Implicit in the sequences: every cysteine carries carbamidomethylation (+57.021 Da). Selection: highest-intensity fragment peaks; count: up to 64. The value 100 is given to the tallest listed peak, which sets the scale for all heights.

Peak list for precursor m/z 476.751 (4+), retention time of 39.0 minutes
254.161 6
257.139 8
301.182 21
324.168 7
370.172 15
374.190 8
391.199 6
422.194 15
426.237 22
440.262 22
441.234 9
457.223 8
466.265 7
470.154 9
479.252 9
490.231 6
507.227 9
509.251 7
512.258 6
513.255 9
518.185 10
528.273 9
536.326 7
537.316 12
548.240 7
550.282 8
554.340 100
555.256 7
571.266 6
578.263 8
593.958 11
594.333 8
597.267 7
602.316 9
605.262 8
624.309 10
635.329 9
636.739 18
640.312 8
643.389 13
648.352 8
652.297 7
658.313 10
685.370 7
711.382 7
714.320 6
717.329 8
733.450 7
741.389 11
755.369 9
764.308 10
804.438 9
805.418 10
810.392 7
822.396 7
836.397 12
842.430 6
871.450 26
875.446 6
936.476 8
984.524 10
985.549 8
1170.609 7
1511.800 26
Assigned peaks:
301.182 y3+ +PGK
554.340 y5+ +PR
685.370 y6+ +M
871.450 y8+ +DA
984.524 y9+ +I
1170.609 y10+ +W
602.316 y15+++
440.262 y4-NH3+
537.316 y5-NH3+
842.430 b14-NH3++
635.329 prec+++
391.199 int. FDK
Sequence: VFFDKPWIDAMPRPGK
Match probability: 90%
Other possibilities: none close
Modified residues: none
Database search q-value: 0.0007
From protein: Oligoendopeptidase F (CCNA_03422, A0A0H3CEW3)
Measured neutral mass: 1902.975 Da
Order not shown by the fragments: F2-P6, D9-A10, P12-R13, P14-K16

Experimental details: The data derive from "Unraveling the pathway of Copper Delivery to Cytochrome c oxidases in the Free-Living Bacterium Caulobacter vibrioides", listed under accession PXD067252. Source organism: Caulobacter vibrioides NA1000. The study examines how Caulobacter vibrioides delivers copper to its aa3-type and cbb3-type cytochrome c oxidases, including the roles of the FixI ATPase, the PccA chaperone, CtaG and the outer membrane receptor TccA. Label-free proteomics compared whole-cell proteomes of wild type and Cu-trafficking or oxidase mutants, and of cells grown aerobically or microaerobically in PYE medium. Recorded for this sample: strain: NA1000; material: whole cells. The enzyme used for digestion was trypsin. Spectrometer: timsTOF Pro.